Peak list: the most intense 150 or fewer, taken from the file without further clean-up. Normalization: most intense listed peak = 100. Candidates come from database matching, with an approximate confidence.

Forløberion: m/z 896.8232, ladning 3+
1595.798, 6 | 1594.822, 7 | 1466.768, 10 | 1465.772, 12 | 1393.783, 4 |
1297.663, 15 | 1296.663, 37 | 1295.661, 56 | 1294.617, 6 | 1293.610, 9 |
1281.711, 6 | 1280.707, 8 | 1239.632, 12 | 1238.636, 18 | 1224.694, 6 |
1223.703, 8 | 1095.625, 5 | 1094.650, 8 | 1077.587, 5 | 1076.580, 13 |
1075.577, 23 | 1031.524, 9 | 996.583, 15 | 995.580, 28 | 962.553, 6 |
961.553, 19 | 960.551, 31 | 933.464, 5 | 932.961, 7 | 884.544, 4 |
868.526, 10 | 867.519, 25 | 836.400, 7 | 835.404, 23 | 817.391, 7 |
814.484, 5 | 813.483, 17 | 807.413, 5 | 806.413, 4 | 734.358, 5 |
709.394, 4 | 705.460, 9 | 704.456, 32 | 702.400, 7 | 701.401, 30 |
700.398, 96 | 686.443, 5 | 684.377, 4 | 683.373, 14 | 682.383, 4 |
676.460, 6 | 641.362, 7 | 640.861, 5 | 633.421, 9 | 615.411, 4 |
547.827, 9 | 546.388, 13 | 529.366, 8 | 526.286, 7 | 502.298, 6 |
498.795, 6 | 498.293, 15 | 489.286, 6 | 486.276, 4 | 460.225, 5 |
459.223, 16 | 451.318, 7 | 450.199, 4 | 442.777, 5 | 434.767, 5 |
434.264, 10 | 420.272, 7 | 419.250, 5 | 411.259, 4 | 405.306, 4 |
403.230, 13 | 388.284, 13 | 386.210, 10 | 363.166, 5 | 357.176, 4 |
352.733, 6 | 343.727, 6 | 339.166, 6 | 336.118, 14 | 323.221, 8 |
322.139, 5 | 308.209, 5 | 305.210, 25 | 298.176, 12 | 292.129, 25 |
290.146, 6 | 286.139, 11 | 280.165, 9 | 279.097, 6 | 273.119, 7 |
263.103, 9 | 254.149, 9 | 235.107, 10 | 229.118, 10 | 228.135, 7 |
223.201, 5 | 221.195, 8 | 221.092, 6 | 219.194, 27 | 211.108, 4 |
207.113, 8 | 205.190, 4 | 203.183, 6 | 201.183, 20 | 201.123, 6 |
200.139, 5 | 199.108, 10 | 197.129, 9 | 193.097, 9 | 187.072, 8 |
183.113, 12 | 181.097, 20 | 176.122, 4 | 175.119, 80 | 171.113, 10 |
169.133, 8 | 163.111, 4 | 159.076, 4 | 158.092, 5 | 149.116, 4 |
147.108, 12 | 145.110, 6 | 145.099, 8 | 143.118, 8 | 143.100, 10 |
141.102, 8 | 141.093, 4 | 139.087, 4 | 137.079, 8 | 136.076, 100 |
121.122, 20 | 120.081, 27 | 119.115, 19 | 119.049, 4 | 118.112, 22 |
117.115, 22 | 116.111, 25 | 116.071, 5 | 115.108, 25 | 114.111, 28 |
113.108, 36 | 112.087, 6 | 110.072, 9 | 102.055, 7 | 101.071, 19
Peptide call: K(itraq8)LSAYQVEGIGYDFIPTVLDR
Confidence in the match: probable, 95%
Could also be: none
Modifications: an iTRAQ 8-plex tag on K1
Mass error: +0.0 ppm
Intensity explained: 78%
Bonds covered: 18 of 20
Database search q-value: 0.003
Observed mass: 2687.448 Da
Order not fixed by the main ion series: K1-L2, P16-T17
Peak identities: [(101.07, "imm(Q)"), (102.06, "imm(E)"), (112.09, "imm(R-17)"), (113.11, "tag reporter"), (114.11, "tag reporter"), (115.11, "tag reporter"), (116.11, "tag reporter"), (117.12, "tag reporter"), (118.11, "tag reporter"), (119.12, "tag reporter"), (121.12, "tag reporter"), (136.08, "imm(Y)"), (137.08, "imm(Y) isotope"), (143.12, "internal-GI-28"), (158.09, "y1-17"), (159.08, "internal-SA"), (171.11, "internal-GI"), (175.12, "y1"), (176.12, "y1 isotope"), (181.10, "internal-PT-18"), (183.11, "internal-LS-18"), (187.07, "internal-EG"), (193.10, "internal-GY-28"), (199.11, "internal-PT"), (200.14, "internal-QV-28"), (201.12, "internal-LS"), (207.11, "internal-AY-28"), (211.11, "internal-VE-18"), (221.09, "internal-GY"), (228.14, "internal-QV"), (229.12, "internal-VE"), (235.11, "internal-AY"), (263.10, "internal-DF"), (273.12, "y2-17"), (279.10, "internal-YD"), (280.17, "internal-PTV-18"), (286.14, "internal-VEG"), (290.15, "y2"), (292.13, "internal-YQ"), (298.18, "internal-PTV"), (305.21, "whole tag"), (308.21, "b3-18^2+"), (322.14, "internal-SAY"), (336.12, "internal-GYD"), (339.17, "internal-QVE-18"), (343.73, "b4-18^2+"), (352.73, "b4^2+"), (357.18, "internal-QVE"), (363.17, "internal-AYQ"), (403.23, "y3"), (411.26, "internal-IPTV"), (434.26, "b5^2+"), (434.77, "b5^2+ isotope"), (450.20, "internal-SAYQ"), (489.29, "b6-18^2+"), (498.29, "b6^2+"), (498.80, "b6^2+ isotope"), (502.30, "y4"), (526.29, "internal-PTVLD"), (529.37, "b2-17"), (546.39, "b2"), (547.83, "b7^2+"), (615.41, "b3-18"), (633.42, "b3"), (640.86, "b9^2+"), (641.36, "b9^2+ isotope"), (682.38, "y6-18"), (683.37, "y6-17"), (684.38, "y6-17 isotope"), (686.44, "b4-18"), (700.40, "y6"), (701.40, "y6 isotope"), (702.40, "y6 2nd isotope"), (704.46, "b4"), (705.46, "b4 isotope"), (813.48, "y7"), (814.48, "y7 isotope"), (867.52, "b5"), (868.53, "b5 isotope"), (960.55, "y8"), (961.55, "y8 isotope"), (962.55, "y8 2nd isotope"), (995.58, "b6"), (996.58, "b6 isotope"), (1075.58, "y9"), (1076.58, "y9 isotope"), (1077.59, "y9 2nd isotope"), (1094.65, "b7"), (1223.70, "b8"), (1238.64, "y10"), (1239.63, "y10 isotope"), (1280.71, "b9"), (1281.71, "b9 isotope"), (1295.66, "y11"), (1296.66, "y11 isotope"), (1297.66, "y11 2nd isotope"), (1393.78, "b10"), (1465.77, "y13"), (1466.77, "y13 isotope"), (1594.82, "y14")]

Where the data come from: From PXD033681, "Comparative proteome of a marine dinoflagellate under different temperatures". This one is from Prorocentrum donghaiense. Sample conditions: material: cells; medium: K medium in filtered seawater (30 psu); itraq mix: 19, 22, 25 and 28 °C, two biological replicates each. Digestion: trypsin. Recorded with HCD fragmentation (instrument: Q Exactive).